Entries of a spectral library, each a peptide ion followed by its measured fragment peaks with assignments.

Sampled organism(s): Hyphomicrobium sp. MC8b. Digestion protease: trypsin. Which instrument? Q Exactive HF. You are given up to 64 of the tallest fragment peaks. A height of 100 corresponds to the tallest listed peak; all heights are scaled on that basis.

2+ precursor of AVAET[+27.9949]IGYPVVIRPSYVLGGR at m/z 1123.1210
158.093 / 4 <y1-NH3>
169.134 / 5 <int PV-CO>
171.113 / 12 <b2>
175.119 / 28 <y1>
197.129 / 11 <int PV>
201.087 / 23 <int AE>
212.390 / 10
242.150 / 13 <b3>
282.182 / 4
289.161 / 5 <y3>
314.146 / 4
330.129 / 20 <int AET[+27.9949]>
371.194 / 11 <b4>
402.248 / 10 <y4>
417.213 / 4 <int GYPV>
472.240 / 11 <a5>
500.235 / 18 <b5>
557.256 / 4
613.321 / 4 <b6>
618.281 / 8
670.340 / 5 <b7>
706.919 / 16 <y13 2+>
720.321 / 10
788.447 / 9 <y14 2+>
788.963 / 4
815.406 / 5 <b8-H2O>
816.964 / 8 <y15 2+>
817.470 / 13 <y15 2+ iso1>
833.406 / 10 <b8>
848.462 / 43 <y8>
873.509 / 47 <y16 2+>
938.027 / 37 <y17 2+>
946.978 / 11
987.542 / 17 <y9-NH3>
1002.553 / 4 <y18 2+>
1038.070 / 5 <y19 2+>
1100.620 / 14 <y10-NH3>
1102.606 / 5
1105.585 / 4
1106.112 / 5
1114.121 / 22 <precursor-H2O 2+>
1115.599 / 15
1199.706 / 17 <y11-NH3>
1200.680 / 4
1256.730 / 16
1301.654 / 4
1352.806 / 22
1370.801 / 10
1379.693 / 4
1395.814 / 100 <y13-NH3>
1398.788 / 12
1412.833 / 16 <y13>
1476.798 / 5 <b14-H2O>
1521.767 / 4
1558.855 / 8 <y14-NH3>
1559.864 / 12 <y14-NH3 iso1>
1572.893 / 15
1600.839 / 4
1615.897 / 41 <y15-NH3>
1729.000 / 9 <y16-NH3>
1729.979 / 10
1745.950 / 5
2071.111 / 11 <b20>
2089.149 / 13
Confidence: 0.90